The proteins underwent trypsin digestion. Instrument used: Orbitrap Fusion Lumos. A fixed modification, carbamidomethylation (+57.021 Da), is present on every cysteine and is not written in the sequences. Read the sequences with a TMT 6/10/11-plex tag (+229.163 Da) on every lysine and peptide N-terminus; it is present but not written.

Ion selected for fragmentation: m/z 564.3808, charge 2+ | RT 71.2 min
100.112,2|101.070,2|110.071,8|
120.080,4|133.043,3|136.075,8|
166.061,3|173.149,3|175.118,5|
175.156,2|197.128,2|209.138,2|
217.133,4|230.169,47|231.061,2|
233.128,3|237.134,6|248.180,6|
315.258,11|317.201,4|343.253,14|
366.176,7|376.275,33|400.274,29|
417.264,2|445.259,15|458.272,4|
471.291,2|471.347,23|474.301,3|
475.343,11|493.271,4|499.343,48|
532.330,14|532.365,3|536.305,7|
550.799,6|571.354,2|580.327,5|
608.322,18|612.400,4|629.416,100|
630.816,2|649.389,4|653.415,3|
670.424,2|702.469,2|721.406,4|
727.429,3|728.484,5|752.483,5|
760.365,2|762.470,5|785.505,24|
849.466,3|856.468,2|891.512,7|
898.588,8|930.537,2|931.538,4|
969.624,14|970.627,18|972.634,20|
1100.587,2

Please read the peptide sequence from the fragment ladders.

The precursor's neutral mass is 1126.747 Da, given m/z 564.3808 and charge 2+.

The y-ion series, read from the C-terminus, with a start of 19.018 (water plus a proton):
y1 376.275: +357.257 = K(+229.16)
y2 475.343: +99.068 = V
y3 532.365: +57.022 = G
y4 629.416: +97.051 = P
y5 728.484: +99.068 = V
y6 785.505: +57.021 = G
Last y -> MH+ (whole peptide): 342.25 = L/I with the terminal +229.16

b-ion ladder, read starting at the N-terminus, from a single proton (1.007):
b1 343.253: +342.246 = L/I with the terminal +229.16
b2 400.274: +57.021 = G
b3 499.343: +99.069 = V
b5 653.415: +154.072 = a gap that could be G + P
b6 752.483: +99.068 = V
What remains between the final b ion and the whole peptide (MH+, less water)? 357.26 = K(+229.16)

matched_peptide = IGVPGVK; calculated_mass = 1126.748 Da. Telling L from I takes more than these masses.

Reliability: 99%
Ions assigned: 197.128 (int. VP), 230.169 (cleaved tag), 315.258 (a1), 343.253 (b1), 376.275 (y1), 400.274 (b2), 471.347 (a3), 475.343 (y2), 499.343 (b3), 532.365 (y3), 629.416 (y4), 653.415 (b5), 728.484 (y5), 752.483 (b6), 785.505 (y6)